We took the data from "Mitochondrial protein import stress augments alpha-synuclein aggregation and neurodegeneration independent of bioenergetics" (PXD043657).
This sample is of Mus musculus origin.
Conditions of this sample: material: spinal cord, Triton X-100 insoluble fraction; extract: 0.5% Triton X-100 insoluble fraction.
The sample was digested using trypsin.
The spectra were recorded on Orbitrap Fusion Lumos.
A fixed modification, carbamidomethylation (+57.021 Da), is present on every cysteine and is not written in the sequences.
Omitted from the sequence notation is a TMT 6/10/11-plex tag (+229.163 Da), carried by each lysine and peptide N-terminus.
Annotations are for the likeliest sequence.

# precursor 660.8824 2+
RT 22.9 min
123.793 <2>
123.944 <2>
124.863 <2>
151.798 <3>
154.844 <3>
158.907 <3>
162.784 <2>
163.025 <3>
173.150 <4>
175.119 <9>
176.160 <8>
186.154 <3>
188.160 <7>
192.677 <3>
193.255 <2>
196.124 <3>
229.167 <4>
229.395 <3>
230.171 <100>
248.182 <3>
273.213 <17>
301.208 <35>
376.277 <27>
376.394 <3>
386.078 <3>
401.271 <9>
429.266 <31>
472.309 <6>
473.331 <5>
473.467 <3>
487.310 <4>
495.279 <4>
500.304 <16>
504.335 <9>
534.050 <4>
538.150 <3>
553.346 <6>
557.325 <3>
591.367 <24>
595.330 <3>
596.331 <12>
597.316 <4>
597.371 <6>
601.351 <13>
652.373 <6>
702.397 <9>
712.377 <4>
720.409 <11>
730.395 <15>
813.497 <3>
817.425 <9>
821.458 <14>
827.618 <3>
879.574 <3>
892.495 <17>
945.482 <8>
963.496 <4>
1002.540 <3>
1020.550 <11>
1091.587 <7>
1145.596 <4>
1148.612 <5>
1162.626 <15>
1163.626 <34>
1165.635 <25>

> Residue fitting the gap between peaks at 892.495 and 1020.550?
The spacing of 128.055 matches glutamine (Q), whose residue mass is 128.059.

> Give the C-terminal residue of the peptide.
Lysine [K].

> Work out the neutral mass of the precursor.
1319.750 Da = 2 × (m/z − 1.00728).

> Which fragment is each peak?
376.28 -> y1, 504.34 -> y2, 591.37 -> y3, 720.41 -> y4, 821.46 -> y5, 892.50 -> y6, 1020.55 -> y7, 301.21 -> b1, 429.27 -> b2, 500.30 -> b3, 601.35 -> b4, 730.40 -> b5, 817.43 -> b6, 945.48 -> b7, 487.31 -> y2-17, 702.40 -> y4-18, 1002.54 -> y7-18, 712.38 -> b5-18, 273.21 -> a1, 401.27 -> a2, 472.31 -> a3, 652.37 -> precursor-17^2+, 230.17 -> tag ion

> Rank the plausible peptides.
AQATESQK (0.99)